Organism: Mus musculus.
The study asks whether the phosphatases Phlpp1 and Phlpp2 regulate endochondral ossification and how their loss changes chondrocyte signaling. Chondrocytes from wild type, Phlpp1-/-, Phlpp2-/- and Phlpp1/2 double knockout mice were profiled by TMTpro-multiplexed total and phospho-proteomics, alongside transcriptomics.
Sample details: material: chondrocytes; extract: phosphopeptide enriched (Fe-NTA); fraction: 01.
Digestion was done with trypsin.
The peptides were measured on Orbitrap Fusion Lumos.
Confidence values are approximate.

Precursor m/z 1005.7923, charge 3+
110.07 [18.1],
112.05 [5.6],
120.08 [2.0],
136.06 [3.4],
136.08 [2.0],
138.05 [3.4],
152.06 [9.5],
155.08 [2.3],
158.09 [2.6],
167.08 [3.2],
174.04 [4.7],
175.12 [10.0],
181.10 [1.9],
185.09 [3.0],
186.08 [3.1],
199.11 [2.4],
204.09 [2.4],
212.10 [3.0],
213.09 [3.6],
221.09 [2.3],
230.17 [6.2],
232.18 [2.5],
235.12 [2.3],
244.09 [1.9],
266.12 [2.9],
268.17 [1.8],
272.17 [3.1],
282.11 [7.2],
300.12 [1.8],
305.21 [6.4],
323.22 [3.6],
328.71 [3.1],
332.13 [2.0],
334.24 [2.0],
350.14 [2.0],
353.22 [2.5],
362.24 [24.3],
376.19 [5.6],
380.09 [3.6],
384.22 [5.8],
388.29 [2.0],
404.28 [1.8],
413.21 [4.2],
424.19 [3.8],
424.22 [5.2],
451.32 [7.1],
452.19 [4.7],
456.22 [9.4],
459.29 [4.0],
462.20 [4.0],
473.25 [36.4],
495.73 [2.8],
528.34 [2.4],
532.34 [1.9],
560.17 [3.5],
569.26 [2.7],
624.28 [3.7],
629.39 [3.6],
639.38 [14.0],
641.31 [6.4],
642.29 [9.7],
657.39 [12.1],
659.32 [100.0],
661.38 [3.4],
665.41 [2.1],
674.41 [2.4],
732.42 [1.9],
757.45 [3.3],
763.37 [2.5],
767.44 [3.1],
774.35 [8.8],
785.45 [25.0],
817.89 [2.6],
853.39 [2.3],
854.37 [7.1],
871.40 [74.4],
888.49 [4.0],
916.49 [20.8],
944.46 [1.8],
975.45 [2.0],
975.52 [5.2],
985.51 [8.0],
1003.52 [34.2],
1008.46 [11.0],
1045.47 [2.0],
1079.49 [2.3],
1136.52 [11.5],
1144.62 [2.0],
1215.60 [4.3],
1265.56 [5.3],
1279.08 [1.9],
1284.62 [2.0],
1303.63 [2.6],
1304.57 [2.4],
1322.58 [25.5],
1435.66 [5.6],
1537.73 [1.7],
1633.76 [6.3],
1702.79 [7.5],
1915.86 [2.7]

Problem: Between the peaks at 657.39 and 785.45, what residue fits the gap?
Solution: For a gap of 128.06, the match is glutamine (Q), with residue mass 128.06.

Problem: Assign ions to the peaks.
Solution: y1 (175.12); y4 (376.19); y5 (473.25); y6 (659.32); y7 (774.35); y8 (871.40); y9 (1008.46); y10 (1079.49); y11 (1136.52); y12 (1265.56); y13 (1322.58); y14 (1435.66); y16 (1633.76); b1 (362.24); b2 (459.29); b4 (657.39); b5 (785.45); b6 (916.49); b7 (1003.52); b9 (1215.60); y1-NH3 (158.09); y5-NH3 (456.22); y6-H2O (641.31); y6-NH3 (642.29); y8-H2O (853.39); y8-NH3 (854.37); y9-H2O^2 (495.73); y12-H2O^2 (624.28); y13-H2O (1304.57); y17-H3PO4 (1702.79); b4-H2O (639.38); b5-H2O (767.44); b7-H2O (985.51); b10-H3PO4 (1284.62); a1 (334.24); a3 (528.34); a4 (629.39); a5 (757.45); a6 (888.49); a7 (975.52); int PG (155.08); int SP-H2O (167.08); int PT-H2O (181.10); int SP (185.09); int PT (199.11); int PGG (212.10); int PD (213.09); int HP (235.12); int GEG (244.09); int GAH (266.12); int SPD-H2O (282.11); int SPD (300.12); int HPD (350.14); int PDS[Phospho] (380.09); int PPTQ (424.22); imm(H) (110.07); intact tag (305.21)

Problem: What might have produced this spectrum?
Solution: {"[TMTpro]-GPPTQMSPDS[Phospho]PTLGEGAHPDWPGGSR": "near certain, 98%"}

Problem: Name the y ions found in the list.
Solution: y1, y4, y5, y6, y7, y8, y9, y10, y11, y12, y13, y14 and y16.